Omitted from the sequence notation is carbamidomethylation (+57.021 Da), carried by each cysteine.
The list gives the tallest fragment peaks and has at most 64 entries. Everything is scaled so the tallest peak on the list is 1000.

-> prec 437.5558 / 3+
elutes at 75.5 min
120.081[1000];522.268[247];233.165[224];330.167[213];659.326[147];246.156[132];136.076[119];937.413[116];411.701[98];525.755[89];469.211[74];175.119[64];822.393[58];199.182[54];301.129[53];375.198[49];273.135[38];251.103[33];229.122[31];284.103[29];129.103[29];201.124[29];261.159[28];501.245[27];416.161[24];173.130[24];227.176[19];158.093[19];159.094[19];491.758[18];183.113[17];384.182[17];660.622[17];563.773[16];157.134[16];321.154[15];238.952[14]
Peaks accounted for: y1 (175.119) | y2 (246.156) | y3 (375.198) | y4 (522.268) | y5 (659.326) | y5²⁺ (330.167) | y6 (822.393) | y6²⁺ (411.701) | y7 (937.413) | y7²⁺ (469.211) | y8²⁺ (525.755) | b2 (261.159) | y1-NH3 (158.093) | a2 (233.165) | internal II-CO (199.182) | internal II (227.176) | internal YH-CO (273.135) | internal YH (301.129) | F immonium (120.081) | Y immonium (136.076)
Top hit: FIIDYHFEAR
Est. probability: 99%
Chemical formula: C63H87N15O16 | Calculated monoisotopic mass: 1309.6455 Da | Measured neutral mass: 1309.646 Da

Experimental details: Protease used: trypsin. Mass spectrometer used: Q Exactive HF.